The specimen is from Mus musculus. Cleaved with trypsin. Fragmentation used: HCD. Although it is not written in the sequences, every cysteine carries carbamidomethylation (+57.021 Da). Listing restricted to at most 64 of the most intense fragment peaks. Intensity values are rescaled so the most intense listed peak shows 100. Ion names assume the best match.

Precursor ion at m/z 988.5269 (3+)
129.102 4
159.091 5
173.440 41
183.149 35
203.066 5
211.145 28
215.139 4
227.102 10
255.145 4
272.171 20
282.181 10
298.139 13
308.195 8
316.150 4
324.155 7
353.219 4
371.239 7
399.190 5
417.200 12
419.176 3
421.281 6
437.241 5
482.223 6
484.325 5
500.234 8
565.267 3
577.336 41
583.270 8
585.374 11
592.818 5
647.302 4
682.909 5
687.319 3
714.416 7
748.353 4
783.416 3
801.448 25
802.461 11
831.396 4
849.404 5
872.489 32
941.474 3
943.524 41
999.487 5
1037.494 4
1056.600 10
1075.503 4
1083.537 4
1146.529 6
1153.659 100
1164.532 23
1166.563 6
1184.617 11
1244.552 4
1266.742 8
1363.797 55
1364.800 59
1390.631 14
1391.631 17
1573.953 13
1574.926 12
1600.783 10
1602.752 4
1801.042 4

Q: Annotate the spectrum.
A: y2 +PR at 272.171, y3 +V at 371.239, y4 +L at 484.325, y5 +T at 585.374, y6 +E at 714.416, y7 +S at 801.448, y8 +A at 872.489, y9 +A at 943.524, y10 +L at 1056.600, y11 +P at 1153.659, y11^2 at 577.336, y12 +L at 1266.742, y13 +P at 1363.797, y15 +PL at 1573.953, b2 +DS at 203.066, b3 +L at 316.150, b4 +T at 417.200, b11 at 1164.532, b13 +PE at 1390.631, b15 +PL at 1600.783, b16^2 +P at 849.404, y2-NH3 at 255.145, b3-H2O at 298.139, b4-H2O at 399.190, b5-H2O at 500.234, b11-H2O at 1146.529, b12-NH3 at 1244.552, b13-NH3^2 at 687.319, int PL-CO at 183.149, int PL at 211.145, int LT at 215.139, int PE at 227.102, int PLA at 282.181, int PLP at 308.195, int PEP at 324.155, int PLAA at 353.219, int TTTD at 419.176, int PLPL at 421.281, int PEPL at 437.241, y13 iso1 at 1364.800, b13 iso1 at 1391.631

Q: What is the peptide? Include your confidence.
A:
1. DSLTTTDSSKQPEPLPLPLAASETLVPR (0.99)